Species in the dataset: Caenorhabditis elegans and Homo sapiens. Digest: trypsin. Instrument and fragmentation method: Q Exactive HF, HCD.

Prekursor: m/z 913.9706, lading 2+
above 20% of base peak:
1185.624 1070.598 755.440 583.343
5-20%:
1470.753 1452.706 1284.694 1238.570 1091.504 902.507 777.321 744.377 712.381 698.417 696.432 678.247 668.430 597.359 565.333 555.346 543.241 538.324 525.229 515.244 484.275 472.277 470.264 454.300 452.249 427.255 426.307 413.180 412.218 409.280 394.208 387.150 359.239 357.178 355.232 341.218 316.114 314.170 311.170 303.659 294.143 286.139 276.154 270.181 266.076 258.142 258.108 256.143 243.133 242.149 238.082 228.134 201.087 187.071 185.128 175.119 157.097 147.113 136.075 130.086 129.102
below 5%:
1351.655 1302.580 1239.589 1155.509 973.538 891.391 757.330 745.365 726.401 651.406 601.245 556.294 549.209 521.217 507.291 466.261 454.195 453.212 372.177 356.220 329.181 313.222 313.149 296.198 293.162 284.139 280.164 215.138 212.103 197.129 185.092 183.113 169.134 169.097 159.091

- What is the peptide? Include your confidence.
    GVAEGEVDPAFGPLEALR 90%

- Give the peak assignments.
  [(129.102, "a2"), (157.097, "b2"), (175.119, "y1"), (228.134, "b3"), (258.108, "AEG internal"), (286.139, "GEV internal"), (314.170, "LEA internal"), (316.114, "EGE internal"), (329.181, "a4"), (357.178, "b4"), (359.239, "y3"), (387.150, "AEGE internal"), (427.255, "LEAL internal"), (515.244, "a6"), (525.229, "b6-H2O"), (543.241, "b6"), (698.417, "y6"), (755.440, "y7"), (757.330, "b8"), (902.507, "y8"), (973.538, "y9"), (1070.598, "y10"), (1185.624, "y11"), (1284.694, "y12"), (1470.753, "y14")]

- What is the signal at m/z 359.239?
  Assignment for m/z 359.239: y3, i.e. the last 3 residues (ALR), charge 1+.

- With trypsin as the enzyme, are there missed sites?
  None were missed.

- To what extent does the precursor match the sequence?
  A theoretical m/z of 913.9678 puts the error at +3.1 ppm.

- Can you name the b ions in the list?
  b2, b3, b4, b6 and b8.